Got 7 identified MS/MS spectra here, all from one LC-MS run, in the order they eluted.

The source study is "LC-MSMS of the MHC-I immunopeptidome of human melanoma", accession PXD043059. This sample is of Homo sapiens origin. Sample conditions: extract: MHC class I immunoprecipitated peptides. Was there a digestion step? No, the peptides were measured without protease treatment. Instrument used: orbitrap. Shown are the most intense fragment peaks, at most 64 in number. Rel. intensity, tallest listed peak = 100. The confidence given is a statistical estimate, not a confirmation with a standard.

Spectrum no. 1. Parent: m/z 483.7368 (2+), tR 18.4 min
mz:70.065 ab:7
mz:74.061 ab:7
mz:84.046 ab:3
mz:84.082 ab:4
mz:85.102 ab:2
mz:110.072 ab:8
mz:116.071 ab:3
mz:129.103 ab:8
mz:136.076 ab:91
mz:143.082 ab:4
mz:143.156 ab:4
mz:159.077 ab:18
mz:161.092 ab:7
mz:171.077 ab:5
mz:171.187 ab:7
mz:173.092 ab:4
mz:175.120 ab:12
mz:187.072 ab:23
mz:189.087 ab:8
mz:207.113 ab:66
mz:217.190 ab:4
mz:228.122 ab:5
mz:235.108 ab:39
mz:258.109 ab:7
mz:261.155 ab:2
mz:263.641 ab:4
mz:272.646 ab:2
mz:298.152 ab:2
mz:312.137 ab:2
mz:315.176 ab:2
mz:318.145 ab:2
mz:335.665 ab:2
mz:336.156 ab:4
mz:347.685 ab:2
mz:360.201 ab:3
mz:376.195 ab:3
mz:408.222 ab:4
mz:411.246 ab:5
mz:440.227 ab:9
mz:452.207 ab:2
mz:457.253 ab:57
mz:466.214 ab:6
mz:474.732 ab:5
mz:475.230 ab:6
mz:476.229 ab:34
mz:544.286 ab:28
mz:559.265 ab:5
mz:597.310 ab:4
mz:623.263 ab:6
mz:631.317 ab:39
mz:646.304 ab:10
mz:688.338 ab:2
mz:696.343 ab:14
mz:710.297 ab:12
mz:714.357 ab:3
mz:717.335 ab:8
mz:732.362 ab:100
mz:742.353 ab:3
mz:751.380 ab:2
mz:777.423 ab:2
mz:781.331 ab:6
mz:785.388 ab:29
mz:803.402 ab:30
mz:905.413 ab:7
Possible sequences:
1. YATSSPGQR - 99%
Share of listed intensity explained: 69%; Observed mass: 965.459 Da; Order not shown by the fragments: G7-Q8
Annotation:
mz:70.065 ab:7 = imm(P)
mz:74.061 ab:7 = imm(T)
mz:84.046 ab:3 = imm(Q-NH3)
mz:84.082 ab:4 = ?
mz:85.102 ab:2 = ?
mz:110.072 ab:8 = ?
mz:116.071 ab:3 = ?
mz:129.103 ab:8 = ?
mz:136.076 ab:91 = imm(Y)
mz:143.082 ab:4 = ?
mz:143.156 ab:4 = ?
mz:159.077 ab:18 = ?
mz:161.092 ab:7 = internal TS-CO
mz:171.077 ab:5 = internal TS-H2O
mz:171.187 ab:7 = ?
mz:173.092 ab:4 = internal AT
mz:175.120 ab:12 = y1
mz:187.072 ab:23 = ?
mz:189.087 ab:8 = internal TS
mz:207.113 ab:66 = a2
mz:217.190 ab:4 = ?
mz:228.122 ab:5 = ?
mz:235.108 ab:39 = b2
mz:258.109 ab:7 = ?
mz:261.155 ab:2 = ?
mz:263.641 ab:4 = y5-H2O²⁺
mz:272.646 ab:2 = y5²⁺
mz:298.152 ab:2 = ?
mz:312.137 ab:2 = ?
mz:315.176 ab:2 = ?
mz:318.145 ab:2 = b3-H2O
mz:335.665 ab:2 = ?
mz:336.156 ab:4 = b3
mz:347.685 ab:2 = ?
mz:360.201 ab:3 = y3
mz:376.195 ab:3 = ?
mz:408.222 ab:4 = ?
mz:411.246 ab:5 = ?
mz:440.227 ab:9 = y4-NH3
mz:452.207 ab:2 = ?
mz:457.253 ab:57 = y4
mz:466.214 ab:6 = ?
mz:474.732 ab:5 = parent-H2O²⁺
mz:475.230 ab:6 = ?
mz:476.229 ab:34 = ?
mz:544.286 ab:28 = y5
mz:559.265 ab:5 = ?
mz:597.310 ab:4 = ?
mz:623.263 ab:6 = ?
mz:631.317 ab:39 = y6
mz:646.304 ab:10 = ?
mz:688.338 ab:2 = ?
mz:696.343 ab:14 = ?
mz:710.297 ab:12 = ?
mz:714.357 ab:3 = y7-H2O
mz:717.335 ab:8 = ?
mz:732.362 ab:100 = y7
mz:742.353 ab:3 = ?
mz:751.380 ab:2 = ?
mz:777.423 ab:2 = ?
mz:781.331 ab:6 = ?
mz:785.388 ab:29 = y8-H2O
mz:803.402 ab:30 = y8
mz:905.413 ab:7 = ?

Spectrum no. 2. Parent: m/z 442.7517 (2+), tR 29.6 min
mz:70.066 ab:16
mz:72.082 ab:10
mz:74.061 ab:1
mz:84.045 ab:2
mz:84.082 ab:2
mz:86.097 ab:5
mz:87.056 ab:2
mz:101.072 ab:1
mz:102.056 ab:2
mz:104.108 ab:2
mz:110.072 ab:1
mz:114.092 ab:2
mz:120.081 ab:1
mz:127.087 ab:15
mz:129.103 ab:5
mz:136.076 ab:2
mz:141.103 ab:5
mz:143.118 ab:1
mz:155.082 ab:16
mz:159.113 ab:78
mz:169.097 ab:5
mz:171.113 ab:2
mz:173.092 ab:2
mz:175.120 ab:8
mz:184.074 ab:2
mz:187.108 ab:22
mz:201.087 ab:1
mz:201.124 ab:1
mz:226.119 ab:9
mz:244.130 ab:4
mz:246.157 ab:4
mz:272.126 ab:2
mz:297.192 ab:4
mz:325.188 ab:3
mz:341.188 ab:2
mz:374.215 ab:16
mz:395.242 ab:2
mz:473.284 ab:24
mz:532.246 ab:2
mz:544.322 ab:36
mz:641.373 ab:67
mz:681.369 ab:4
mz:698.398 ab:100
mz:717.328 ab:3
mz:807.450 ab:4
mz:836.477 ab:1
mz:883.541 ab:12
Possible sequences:
1. SVGPAVQAR - 99%
Share of listed intensity explained: 86%; Observed mass: 883.489 Da; Order not shown by the fragments: S1-V2
Annotation:
mz:70.066 ab:16 = imm(P)
mz:72.082 ab:10 = imm(V)
mz:74.061 ab:1 = ?
mz:84.045 ab:2 = imm(Q-NH3)
mz:84.082 ab:2 = ?
mz:86.097 ab:5 = ?
mz:87.056 ab:2 = ?
mz:101.072 ab:1 = imm(Q)
mz:102.056 ab:2 = ?
mz:104.108 ab:2 = ?
mz:110.072 ab:1 = ?
mz:114.092 ab:2 = ?
mz:120.081 ab:1 = ?
mz:127.087 ab:15 = internal GP-CO
mz:129.103 ab:5 = ?
mz:136.076 ab:2 = ?
mz:141.103 ab:5 = ?
mz:143.118 ab:1 = internal AV-CO
mz:155.082 ab:16 = internal GP
mz:159.113 ab:78 = a2
mz:169.097 ab:5 = b2-H2O
mz:171.113 ab:2 = internal AV
mz:173.092 ab:2 = ?
mz:175.120 ab:8 = y1
mz:184.074 ab:2 = ?
mz:187.108 ab:22 = b2
mz:201.087 ab:1 = ?
mz:201.124 ab:1 = ?
mz:226.119 ab:9 = b3-H2O
mz:244.130 ab:4 = b3
mz:246.157 ab:4 = y2
mz:272.126 ab:2 = ?
mz:297.192 ab:4 = ?
mz:325.188 ab:3 = internal VGPA
mz:341.188 ab:2 = ?
mz:374.215 ab:16 = y3
mz:395.242 ab:2 = ?
mz:473.284 ab:24 = y4
mz:532.246 ab:2 = ?
mz:544.322 ab:36 = y5
mz:641.373 ab:67 = y6
mz:681.369 ab:4 = y7-NH3
mz:698.398 ab:100 = y7
mz:717.328 ab:3 = ?
mz:807.450 ab:4 = ?
mz:836.477 ab:1 = ?
mz:883.541 ab:12 = ?

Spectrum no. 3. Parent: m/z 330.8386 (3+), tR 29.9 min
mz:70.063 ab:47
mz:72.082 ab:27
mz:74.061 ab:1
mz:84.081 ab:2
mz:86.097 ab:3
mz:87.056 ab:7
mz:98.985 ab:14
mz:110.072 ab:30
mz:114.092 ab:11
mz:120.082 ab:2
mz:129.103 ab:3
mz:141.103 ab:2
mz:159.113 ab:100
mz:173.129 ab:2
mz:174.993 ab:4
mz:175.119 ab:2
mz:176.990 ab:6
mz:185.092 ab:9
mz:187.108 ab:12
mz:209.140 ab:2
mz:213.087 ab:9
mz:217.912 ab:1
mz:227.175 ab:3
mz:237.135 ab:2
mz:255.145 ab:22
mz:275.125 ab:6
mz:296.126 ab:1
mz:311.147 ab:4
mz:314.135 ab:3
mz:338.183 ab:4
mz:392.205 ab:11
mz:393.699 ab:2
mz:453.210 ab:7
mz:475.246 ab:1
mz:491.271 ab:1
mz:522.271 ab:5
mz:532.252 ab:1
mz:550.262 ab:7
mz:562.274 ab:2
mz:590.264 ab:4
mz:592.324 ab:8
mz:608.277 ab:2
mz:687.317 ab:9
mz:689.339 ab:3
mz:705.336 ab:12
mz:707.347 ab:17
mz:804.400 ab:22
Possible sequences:
1. SVPDTVHHV - 99%
Share of listed intensity explained: 80%; Observed mass: 989.494 Da; Order not shown by the fragments: S1-V2, H8-V9
Annotation:
mz:70.063 ab:47 = imm(P)
mz:72.082 ab:27 = imm(V)
mz:74.061 ab:1 = imm(T)
mz:84.081 ab:2 = ?
mz:86.097 ab:3 = ?
mz:87.056 ab:7 = ?
mz:98.985 ab:14 = ?
mz:110.072 ab:30 = imm(H)
mz:114.092 ab:11 = ?
mz:120.082 ab:2 = ?
mz:129.103 ab:3 = ?
mz:141.103 ab:2 = ?
mz:159.113 ab:100 = a2
mz:173.129 ab:2 = ?
mz:174.993 ab:4 = ?
mz:175.119 ab:2 = ?
mz:176.990 ab:6 = ?
mz:185.092 ab:9 = internal PD-CO
mz:187.108 ab:12 = b2
mz:209.140 ab:2 = ?
mz:213.087 ab:9 = internal PD
mz:217.912 ab:1 = ?
mz:227.175 ab:3 = ?
mz:237.135 ab:2 = y2-H2O
mz:255.145 ab:22 = y2
mz:275.125 ab:6 = internal HH
mz:296.126 ab:1 = internal PDT-H2O
mz:311.147 ab:4 = ?
mz:314.135 ab:3 = internal PDT
mz:338.183 ab:4 = internal TVH
mz:392.205 ab:11 = y3
mz:393.699 ab:2 = y7-H2O²⁺
mz:453.210 ab:7 = internal DTVH
mz:475.246 ab:1 = internal TVHH
mz:491.271 ab:1 = y4
mz:522.271 ab:5 = ?
mz:532.252 ab:1 = ?
mz:550.262 ab:7 = internal PDTVH
mz:562.274 ab:2 = ?
mz:590.264 ab:4 = ?
mz:592.324 ab:8 = y5
mz:608.277 ab:2 = ?
mz:687.317 ab:9 = internal PDTVHH
mz:689.339 ab:3 = y6-H2O
mz:705.336 ab:12 = ?
mz:707.347 ab:17 = y6
mz:804.400 ab:22 = y7

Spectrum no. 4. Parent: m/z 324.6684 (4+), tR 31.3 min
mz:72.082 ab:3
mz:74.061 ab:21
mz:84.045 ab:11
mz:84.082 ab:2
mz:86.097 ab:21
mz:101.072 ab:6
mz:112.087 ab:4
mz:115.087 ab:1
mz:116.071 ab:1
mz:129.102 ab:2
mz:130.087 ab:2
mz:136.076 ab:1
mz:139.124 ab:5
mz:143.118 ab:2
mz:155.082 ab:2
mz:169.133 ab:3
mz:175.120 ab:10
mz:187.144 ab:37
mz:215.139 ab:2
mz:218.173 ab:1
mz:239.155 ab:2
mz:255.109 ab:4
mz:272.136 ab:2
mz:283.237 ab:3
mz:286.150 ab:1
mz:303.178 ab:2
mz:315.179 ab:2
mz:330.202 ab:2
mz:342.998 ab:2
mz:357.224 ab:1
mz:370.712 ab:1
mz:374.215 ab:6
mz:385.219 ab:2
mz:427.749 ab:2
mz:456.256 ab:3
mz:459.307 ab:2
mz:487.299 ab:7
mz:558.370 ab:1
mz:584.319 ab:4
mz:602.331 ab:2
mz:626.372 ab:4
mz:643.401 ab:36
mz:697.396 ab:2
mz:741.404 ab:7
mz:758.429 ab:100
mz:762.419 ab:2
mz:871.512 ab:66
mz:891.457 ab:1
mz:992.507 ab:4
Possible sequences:
1. TTTTEHRFFR - 90%
Share of listed intensity explained: 13%; Observed mass: 1294.644 Da; Order not shown by the fragments: H6-F9
Annotation:
mz:72.082 ab:3 = ?
mz:74.061 ab:21 = a1
mz:84.045 ab:11 = imm(E-H2O)
mz:84.082 ab:2 = ?
mz:86.097 ab:21 = ?
mz:101.072 ab:6 = ?
mz:112.087 ab:4 = imm(R-NH3)
mz:115.087 ab:1 = ?
mz:116.071 ab:1 = ?
mz:129.102 ab:2 = ?
mz:130.087 ab:2 = ?
mz:136.076 ab:1 = ?
mz:139.124 ab:5 = ?
mz:143.118 ab:2 = ?
mz:155.082 ab:2 = ?
mz:169.133 ab:3 = ?
mz:175.120 ab:10 = y1
mz:187.144 ab:37 = ?
mz:215.139 ab:2 = ?
mz:218.173 ab:1 = ?
mz:239.155 ab:2 = ?
mz:255.109 ab:4 = ?
mz:272.136 ab:2 = ?
mz:283.237 ab:3 = ?
mz:286.150 ab:1 = ?
mz:303.178 ab:2 = ?
mz:315.179 ab:2 = ?
mz:330.202 ab:2 = ?
mz:342.998 ab:2 = ?
mz:357.224 ab:1 = ?
mz:370.712 ab:1 = ?
mz:374.215 ab:6 = ?
mz:385.219 ab:2 = ?
mz:427.749 ab:2 = ?
mz:456.256 ab:3 = ?
mz:459.307 ab:2 = ?
mz:487.299 ab:7 = ?
mz:558.370 ab:1 = ?
mz:584.319 ab:4 = ?
mz:602.331 ab:2 = ?
mz:626.372 ab:4 = ?
mz:643.401 ab:36 = ?
mz:697.396 ab:2 = ?
mz:741.404 ab:7 = ?
mz:758.429 ab:100 = ?
mz:762.419 ab:2 = y5
mz:871.512 ab:66 = ?
mz:891.457 ab:1 = y6
mz:992.507 ab:4 = y7

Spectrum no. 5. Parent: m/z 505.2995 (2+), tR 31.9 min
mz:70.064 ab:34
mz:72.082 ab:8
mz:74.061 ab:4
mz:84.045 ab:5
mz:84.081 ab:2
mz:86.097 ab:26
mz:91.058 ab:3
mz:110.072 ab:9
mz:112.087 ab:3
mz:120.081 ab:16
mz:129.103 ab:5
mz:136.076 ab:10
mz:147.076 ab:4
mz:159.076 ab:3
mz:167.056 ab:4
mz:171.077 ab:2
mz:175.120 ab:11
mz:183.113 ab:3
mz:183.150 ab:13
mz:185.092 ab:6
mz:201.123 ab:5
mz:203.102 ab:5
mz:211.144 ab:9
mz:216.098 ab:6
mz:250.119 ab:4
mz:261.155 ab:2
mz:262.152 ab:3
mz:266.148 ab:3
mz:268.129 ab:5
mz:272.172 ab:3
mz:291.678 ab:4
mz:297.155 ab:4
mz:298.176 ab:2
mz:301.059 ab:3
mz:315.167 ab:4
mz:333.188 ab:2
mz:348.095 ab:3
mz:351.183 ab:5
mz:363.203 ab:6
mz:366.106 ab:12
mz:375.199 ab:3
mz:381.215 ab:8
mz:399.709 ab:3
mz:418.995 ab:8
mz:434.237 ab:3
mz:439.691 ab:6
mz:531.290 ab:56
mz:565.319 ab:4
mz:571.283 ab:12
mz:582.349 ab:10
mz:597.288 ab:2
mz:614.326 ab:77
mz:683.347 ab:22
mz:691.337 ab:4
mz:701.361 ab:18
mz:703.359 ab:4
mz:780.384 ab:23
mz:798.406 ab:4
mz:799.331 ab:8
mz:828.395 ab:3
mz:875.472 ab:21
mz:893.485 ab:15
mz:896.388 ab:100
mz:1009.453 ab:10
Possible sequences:
1. NTVLPGRPR - 95%
Share of listed intensity explained: 18%; Observed mass: 1008.584 Da; Order not shown by the fragments: N1-T2, P5-R7
Annotation:
mz:70.064 ab:34 = imm(P)
mz:72.082 ab:8 = imm(V)
mz:74.061 ab:4 = imm(T)
mz:84.045 ab:5 = ?
mz:84.081 ab:2 = ?
mz:86.097 ab:26 = imm(L/I)
mz:91.058 ab:3 = ?
mz:110.072 ab:9 = ?
mz:112.087 ab:3 = imm(R-NH3)
mz:120.081 ab:16 = ?
mz:129.103 ab:5 = ?
mz:136.076 ab:10 = ?
mz:147.076 ab:4 = ?
mz:159.076 ab:3 = ?
mz:167.056 ab:4 = ?
mz:171.077 ab:2 = ?
mz:175.120 ab:11 = y1
mz:183.113 ab:3 = ?
mz:183.150 ab:13 = ?
mz:185.092 ab:6 = ?
mz:201.123 ab:5 = ?
mz:203.102 ab:5 = ?
mz:211.144 ab:9 = ?
mz:216.098 ab:6 = b2
mz:250.119 ab:4 = ?
mz:261.155 ab:2 = ?
mz:262.152 ab:3 = ?
mz:266.148 ab:3 = ?
mz:268.129 ab:5 = ?
mz:272.172 ab:3 = y2
mz:291.678 ab:4 = y5²⁺
mz:297.155 ab:4 = b3-H2O
mz:298.176 ab:2 = ?
mz:301.059 ab:3 = ?
mz:315.167 ab:4 = b3
mz:333.188 ab:2 = ?
mz:348.095 ab:3 = ?
mz:351.183 ab:5 = ?
mz:363.203 ab:6 = ?
mz:366.106 ab:12 = ?
mz:375.199 ab:3 = ?
mz:381.215 ab:8 = ?
mz:399.709 ab:3 = ?
mz:418.995 ab:8 = ?
mz:434.237 ab:3 = ?
mz:439.691 ab:6 = ?
mz:531.290 ab:56 = ?
mz:565.319 ab:4 = y5-NH3
mz:571.283 ab:12 = ?
mz:582.349 ab:10 = y5
mz:597.288 ab:2 = ?
mz:614.326 ab:77 = ?
mz:683.347 ab:22 = ?
mz:691.337 ab:4 = ?
mz:701.361 ab:18 = ?
mz:703.359 ab:4 = ?
mz:780.384 ab:23 = ?
mz:798.406 ab:4 = ?
mz:799.331 ab:8 = ?
mz:828.395 ab:3 = ?
mz:875.472 ab:21 = ?
mz:893.485 ab:15 = ?
mz:896.388 ab:100 = ?
mz:1009.453 ab:10 = ?

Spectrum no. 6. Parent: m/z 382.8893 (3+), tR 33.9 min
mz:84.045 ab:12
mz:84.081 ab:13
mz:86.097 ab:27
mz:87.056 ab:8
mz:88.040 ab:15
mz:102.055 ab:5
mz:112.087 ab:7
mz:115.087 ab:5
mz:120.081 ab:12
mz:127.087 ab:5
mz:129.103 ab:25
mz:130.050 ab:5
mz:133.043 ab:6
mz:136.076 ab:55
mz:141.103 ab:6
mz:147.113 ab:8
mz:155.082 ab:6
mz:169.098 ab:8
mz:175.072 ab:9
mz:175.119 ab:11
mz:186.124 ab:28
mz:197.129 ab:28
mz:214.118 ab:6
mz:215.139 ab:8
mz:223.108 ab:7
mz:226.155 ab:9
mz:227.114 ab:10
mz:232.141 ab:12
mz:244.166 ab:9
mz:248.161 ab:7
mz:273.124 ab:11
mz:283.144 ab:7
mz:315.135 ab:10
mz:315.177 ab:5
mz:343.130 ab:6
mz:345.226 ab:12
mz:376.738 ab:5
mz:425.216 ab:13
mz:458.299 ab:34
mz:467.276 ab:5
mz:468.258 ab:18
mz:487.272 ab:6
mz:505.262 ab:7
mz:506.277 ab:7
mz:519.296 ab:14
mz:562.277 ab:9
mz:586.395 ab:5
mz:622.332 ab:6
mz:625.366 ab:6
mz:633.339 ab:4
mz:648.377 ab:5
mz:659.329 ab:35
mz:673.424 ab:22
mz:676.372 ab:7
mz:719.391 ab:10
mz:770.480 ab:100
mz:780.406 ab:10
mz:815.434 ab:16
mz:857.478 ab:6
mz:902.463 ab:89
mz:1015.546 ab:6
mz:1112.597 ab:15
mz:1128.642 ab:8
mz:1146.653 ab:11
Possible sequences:
1. NVYPSKPLTK - 99%
Share of listed intensity explained: 40%; Observed mass: 1145.646 Da; Order not shown by the fragments: N1-V2, P7-L8
Annotation:
mz:84.045 ab:12 = ?
mz:84.081 ab:13 = imm(K-NH3)
mz:86.097 ab:27 = imm(L/I)
mz:87.056 ab:8 = a1
mz:88.040 ab:15 = ?
mz:102.055 ab:5 = ?
mz:112.087 ab:7 = ?
mz:115.087 ab:5 = ?
mz:120.081 ab:12 = ?
mz:127.087 ab:5 = ?
mz:129.103 ab:25 = y1-H2O
mz:130.050 ab:5 = ?
mz:133.043 ab:6 = ?
mz:136.076 ab:55 = imm(Y)
mz:141.103 ab:6 = ?
mz:147.113 ab:8 = y1
mz:155.082 ab:6 = ?
mz:169.098 ab:8 = ?
mz:175.072 ab:9 = ?
mz:175.119 ab:11 = ?
mz:186.124 ab:28 = a2
mz:197.129 ab:28 = ?
mz:214.118 ab:6 = b2
mz:215.139 ab:8 = ?
mz:223.108 ab:7 = ?
mz:226.155 ab:9 = ?
mz:227.114 ab:10 = ?
mz:232.141 ab:12 = ?
mz:244.166 ab:9 = ?
mz:248.161 ab:7 = y2
mz:273.124 ab:11 = ?
mz:283.144 ab:7 = ?
mz:315.135 ab:10 = ?
mz:315.177 ab:5 = ?
mz:343.130 ab:6 = ?
mz:345.226 ab:12 = ?
mz:376.738 ab:5 = y7-H2O²⁺
mz:425.216 ab:13 = ?
mz:458.299 ab:34 = y4
mz:467.276 ab:5 = y8²⁺
mz:468.258 ab:18 = ?
mz:487.272 ab:6 = ?
mz:505.262 ab:7 = ?
mz:506.277 ab:7 = ?
mz:519.296 ab:14 = ?
mz:562.277 ab:9 = ?
mz:586.395 ab:5 = y5
mz:622.332 ab:6 = ?
mz:625.366 ab:6 = ?
mz:633.339 ab:4 = ?
mz:648.377 ab:5 = ?
mz:659.329 ab:35 = ?
mz:673.424 ab:22 = y6
mz:676.372 ab:7 = ?
mz:719.391 ab:10 = ?
mz:770.480 ab:100 = y7
mz:780.406 ab:10 = ?
mz:815.434 ab:16 = ?
mz:857.478 ab:6 = ?
mz:902.463 ab:89 = ?
mz:1015.546 ab:6 = ?
mz:1112.597 ab:15 = ?
mz:1128.642 ab:8 = ?
mz:1146.653 ab:11 = parent

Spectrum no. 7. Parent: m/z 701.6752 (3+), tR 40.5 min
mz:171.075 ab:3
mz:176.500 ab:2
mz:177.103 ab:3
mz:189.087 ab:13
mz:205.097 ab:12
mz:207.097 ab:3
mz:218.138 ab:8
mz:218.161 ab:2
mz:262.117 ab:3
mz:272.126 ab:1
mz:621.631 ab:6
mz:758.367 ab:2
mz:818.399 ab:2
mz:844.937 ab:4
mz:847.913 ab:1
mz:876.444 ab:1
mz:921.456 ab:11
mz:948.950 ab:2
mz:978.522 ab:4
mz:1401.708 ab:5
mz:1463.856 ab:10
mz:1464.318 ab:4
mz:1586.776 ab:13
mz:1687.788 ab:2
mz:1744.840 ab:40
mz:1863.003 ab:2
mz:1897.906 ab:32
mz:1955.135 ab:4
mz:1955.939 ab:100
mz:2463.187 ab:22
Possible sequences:
1. FGGPGTASRPSSSRSYVTTST - 90%
Share of listed intensity explained: 64%; Observed mass: 2102.004 Da; Order not shown by the fragments: G5-T6, A7-V17, S20-T21
Annotation:
mz:171.075 ab:3 = ?
mz:176.500 ab:2 = ?
mz:177.103 ab:3 = a2
mz:189.087 ab:13 = y2-H2O
mz:205.097 ab:12 = b2
mz:207.097 ab:3 = y2
mz:218.138 ab:8 = ?
mz:218.161 ab:2 = ?
mz:262.117 ab:3 = b3
mz:272.126 ab:1 = internal PSS
mz:621.631 ab:6 = ?
mz:758.367 ab:2 = ?
mz:818.399 ab:2 = ?
mz:844.937 ab:4 = ?
mz:847.913 ab:1 = b17²⁺
mz:876.444 ab:1 = ?
mz:921.456 ab:11 = y18²⁺
mz:948.950 ab:2 = b19²⁺
mz:978.522 ab:4 = ?
mz:1401.708 ab:5 = ?
mz:1463.856 ab:10 = ?
mz:1464.318 ab:4 = ?
mz:1586.776 ab:13 = y15
mz:1687.788 ab:2 = ?
mz:1744.840 ab:40 = y17
mz:1863.003 ab:2 = ?
mz:1897.906 ab:32 = ?
mz:1955.135 ab:4 = ?
mz:1955.939 ab:100 = y20
mz:2463.187 ab:22 = ?